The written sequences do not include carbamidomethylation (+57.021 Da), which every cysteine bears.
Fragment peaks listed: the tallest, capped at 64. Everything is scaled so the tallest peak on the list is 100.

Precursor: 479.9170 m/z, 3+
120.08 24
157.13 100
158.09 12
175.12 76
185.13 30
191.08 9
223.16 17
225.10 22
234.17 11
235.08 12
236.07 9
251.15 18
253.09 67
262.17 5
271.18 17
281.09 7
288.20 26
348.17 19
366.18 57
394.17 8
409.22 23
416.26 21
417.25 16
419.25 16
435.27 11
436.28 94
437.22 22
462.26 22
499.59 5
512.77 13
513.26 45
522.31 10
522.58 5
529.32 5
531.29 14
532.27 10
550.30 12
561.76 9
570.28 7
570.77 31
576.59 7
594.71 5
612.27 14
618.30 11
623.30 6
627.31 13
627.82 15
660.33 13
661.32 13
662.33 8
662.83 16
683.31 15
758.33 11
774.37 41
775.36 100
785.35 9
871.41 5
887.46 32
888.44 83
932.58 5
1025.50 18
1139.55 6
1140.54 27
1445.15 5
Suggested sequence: LAIDHLNEDQ(deam)LR
Certainty: 0.60
Close rivals: LAIDHLN(deam)EDQLR (confidence 0.40)
From protein: Troponin T, cardiac muscle (TNNT2, P45379); Location: 229-240; Species: Homo sapiens; Precursor neutral mass: 1436.729 Da
Ions assigned (first sequence): 157.13: a2+ | 158.09: y1-NH3+ | 175.12: y1+ | 185.13: b2+ | 223.16: internal HL-CO | 225.10: internal DH-CO | 251.15: internal HL | 253.09: internal DH | 271.18: y2-NH3+ | 288.20: y2+ | 366.18: internal IDH | 417.25: y3+ | 437.22: internal AIDH | 513.26: y8++ | 522.31: a5+ | 532.27: y4+ | 550.30: b5+ | 561.76: y9-H2O++ | 570.77: y9++ | 618.30: y10-H2O++ | 627.31: y10++ | 627.82: y10++ iso1 | 661.32: y5+ | 662.83: y11++ | 758.33: y6-NH3+ | 775.36: y6+ | 871.41: y7-NH3+ | 888.44: y7+ | 1025.50: y8+ | 1140.54: y9+

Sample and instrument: Species: Homo sapiens. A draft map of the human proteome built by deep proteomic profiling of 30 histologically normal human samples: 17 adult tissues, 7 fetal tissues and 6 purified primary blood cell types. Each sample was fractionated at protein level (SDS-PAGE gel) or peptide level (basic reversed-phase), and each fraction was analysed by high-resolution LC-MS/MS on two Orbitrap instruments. Tandem mass spectra were obtained by HCD.